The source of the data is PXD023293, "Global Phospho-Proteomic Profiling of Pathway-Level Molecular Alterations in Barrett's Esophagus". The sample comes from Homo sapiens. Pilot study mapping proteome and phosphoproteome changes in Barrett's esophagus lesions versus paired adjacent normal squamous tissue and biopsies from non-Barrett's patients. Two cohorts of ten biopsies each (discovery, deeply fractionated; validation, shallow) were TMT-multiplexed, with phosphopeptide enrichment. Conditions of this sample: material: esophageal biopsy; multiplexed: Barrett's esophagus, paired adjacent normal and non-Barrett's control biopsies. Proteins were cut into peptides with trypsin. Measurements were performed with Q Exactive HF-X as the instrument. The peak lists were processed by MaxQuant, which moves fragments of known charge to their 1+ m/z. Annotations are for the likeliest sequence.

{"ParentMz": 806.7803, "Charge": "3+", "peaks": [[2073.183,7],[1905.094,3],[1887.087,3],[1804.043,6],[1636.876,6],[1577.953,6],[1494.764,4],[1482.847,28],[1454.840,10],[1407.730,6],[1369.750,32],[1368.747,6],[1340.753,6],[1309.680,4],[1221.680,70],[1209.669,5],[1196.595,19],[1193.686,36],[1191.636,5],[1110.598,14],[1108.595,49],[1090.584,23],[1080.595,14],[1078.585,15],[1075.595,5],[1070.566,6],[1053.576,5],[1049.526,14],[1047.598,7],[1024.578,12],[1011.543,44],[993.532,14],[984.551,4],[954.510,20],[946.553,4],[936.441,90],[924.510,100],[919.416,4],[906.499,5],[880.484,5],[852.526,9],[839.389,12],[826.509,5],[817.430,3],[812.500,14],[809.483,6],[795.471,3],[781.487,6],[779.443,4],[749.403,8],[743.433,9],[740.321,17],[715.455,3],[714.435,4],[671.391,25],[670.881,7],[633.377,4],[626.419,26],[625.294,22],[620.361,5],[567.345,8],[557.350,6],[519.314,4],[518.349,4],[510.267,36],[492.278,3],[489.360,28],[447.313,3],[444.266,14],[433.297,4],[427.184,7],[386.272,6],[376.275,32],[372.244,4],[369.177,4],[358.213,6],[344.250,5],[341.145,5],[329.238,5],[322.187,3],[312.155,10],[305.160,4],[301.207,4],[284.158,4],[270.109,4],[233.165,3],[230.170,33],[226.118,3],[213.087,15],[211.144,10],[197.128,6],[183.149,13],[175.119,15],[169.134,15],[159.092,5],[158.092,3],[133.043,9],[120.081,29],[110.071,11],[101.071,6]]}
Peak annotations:
230.170	whole tag
376.275	y1
489.360	y2
626.419	y3
671.391	b4
954.510	b7
444.266	b2
812.500	y4
1110.598	b9
1024.578	y6
110.071	imm H
101.071	imm Q
557.350	b3
159.092	imm W
329.238	b1
1209.669	b10
1053.576	b8
795.471	y4-17
Proposed peptide: [TMT6plex]-VDINAPDVGVQGPDWHLK[TMT6plex], probability 99%
PTMs: a TMT 6/10/11-plex tag on the N-terminus and a TMT 6/10/11-plex tag on K18; Precursor mass error: +3.4 ppm; Explained intensity: 20%; Bond coverage: 13 of 17; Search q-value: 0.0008; Protein: Neuroblast differentiation-associated protein AHNAK (AHNAK, Q09666); Position in protein: 2620-2637; Protein's organism: Homo sapiens; Order not shown by the fragments: A5-D7, Q11-G12, P13-D14